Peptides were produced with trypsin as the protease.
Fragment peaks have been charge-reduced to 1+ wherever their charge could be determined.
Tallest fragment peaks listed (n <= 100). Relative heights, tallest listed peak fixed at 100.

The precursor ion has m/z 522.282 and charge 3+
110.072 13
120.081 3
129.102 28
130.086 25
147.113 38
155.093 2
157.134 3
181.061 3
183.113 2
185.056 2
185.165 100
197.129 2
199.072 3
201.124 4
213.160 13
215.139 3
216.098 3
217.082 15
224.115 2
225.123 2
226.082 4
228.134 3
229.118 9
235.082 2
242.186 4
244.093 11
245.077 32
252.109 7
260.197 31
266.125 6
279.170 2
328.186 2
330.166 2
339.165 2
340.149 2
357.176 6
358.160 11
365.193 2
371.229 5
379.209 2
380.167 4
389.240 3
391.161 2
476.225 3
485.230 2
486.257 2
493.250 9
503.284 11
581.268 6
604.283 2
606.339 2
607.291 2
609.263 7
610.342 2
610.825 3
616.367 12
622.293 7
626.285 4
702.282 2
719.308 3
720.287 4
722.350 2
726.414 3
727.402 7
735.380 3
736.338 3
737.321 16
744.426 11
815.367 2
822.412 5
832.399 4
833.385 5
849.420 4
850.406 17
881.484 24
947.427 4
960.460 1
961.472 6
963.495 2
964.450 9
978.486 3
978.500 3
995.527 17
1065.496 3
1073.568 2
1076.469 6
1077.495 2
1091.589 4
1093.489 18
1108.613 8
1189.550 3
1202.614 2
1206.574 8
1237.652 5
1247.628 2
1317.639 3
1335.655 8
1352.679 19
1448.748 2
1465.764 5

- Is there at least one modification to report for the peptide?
  No, there is none to report.

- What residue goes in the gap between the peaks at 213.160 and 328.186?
  Spacing 115.026 -> aspartate (D), residue mass 115.027.

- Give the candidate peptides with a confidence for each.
  1) VIDELNHQINELK: 0.99

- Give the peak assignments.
  a2 = 185.165; y1 = 147.113; internal DE = 245.077; y2 = 260.197; y1-H2O = 129.102; y1-NH3 = 130.086; y7 = 881.484; y11 = 1352.679; y8 = 995.527; internal DE-CO = 217.082; b2 = 213.160; imm(H) = 110.072; y5 = 616.367; y4 = 503.284; y6 = 744.426; internal IDE = 358.160; internal NE = 244.093; internal ID = 229.118; internal LNHQ = 493.250; y11-NH3 = 1335.655; y9 = 1108.613; y6-NH3 = 727.402; internal NH = 252.109; internal ELN = 357.176; internal HQ = 266.125; y3-H2O = 371.229; y12 = 1465.764; y10 = 1237.652; internal NE-H2O = 226.082; y2-H2O = 242.186; internal NHQ = 380.167; y9-NH3 = 1091.589; internal ID-CO = 201.124; y8-NH3 = 978.500; internal LN = 228.134; internal NE-CO = 216.098; y3 = 389.240; y6-H2O = 726.414; internal ELN-H2O = 339.165; y4-NH3 = 486.257; internal IDE-H2O = 340.149; b3 = 328.186; internal LNH = 365.193; internal NH-CO = 224.115; internal HQI = 379.209; y12-NH3 = 1448.748